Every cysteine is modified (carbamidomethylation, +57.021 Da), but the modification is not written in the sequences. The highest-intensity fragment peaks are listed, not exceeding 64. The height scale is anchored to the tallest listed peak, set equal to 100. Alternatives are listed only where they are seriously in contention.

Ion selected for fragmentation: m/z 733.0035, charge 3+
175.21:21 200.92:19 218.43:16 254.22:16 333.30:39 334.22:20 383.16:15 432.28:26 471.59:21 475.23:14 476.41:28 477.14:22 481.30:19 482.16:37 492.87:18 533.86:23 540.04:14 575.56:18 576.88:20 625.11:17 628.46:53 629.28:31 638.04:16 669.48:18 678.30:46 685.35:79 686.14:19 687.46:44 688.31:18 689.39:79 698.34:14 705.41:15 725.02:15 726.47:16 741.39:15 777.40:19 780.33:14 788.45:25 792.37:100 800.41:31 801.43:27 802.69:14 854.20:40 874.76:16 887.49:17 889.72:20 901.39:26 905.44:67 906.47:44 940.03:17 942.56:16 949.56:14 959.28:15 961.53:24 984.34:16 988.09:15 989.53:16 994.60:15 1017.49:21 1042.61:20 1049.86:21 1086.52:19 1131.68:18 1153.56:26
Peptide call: NMVHPNVICDGCN(+0.98)GPVVGTR
Est. probability: 0.99
PTMs: deamidation on N13 | Elemental formula: C89H145N29O30S3 | Calculated monoisotopic mass: 2195.9874 Da | Cleavages seen: 11 of 19 | Observed mass: 2195.989 Da | Order not shown by the fragments: N1-H4, P5-V7, C9-D10, G11-C12, P15-V16
Fragment ions: {"175.21": "y1+", "333.30": "y3+", "432.28": "y4+", "482.16": "b4+", "628.46": "y6+", "685.35": "y7+", "792.37": "b7+", "800.41": "y8+", "887.49": "b8-H2O+", "905.44": "b8+", "906.47": "b8+ isotope", "961.53": "b18++", "1017.49": "y10+"}

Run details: The biological source of the sample is Homo sapiens. The protease here was trypsin. The fragmentation method was HCD, and the measurements were made on Orbitrap Eclipse. Fragment m/z values are accurate only to about 0.5.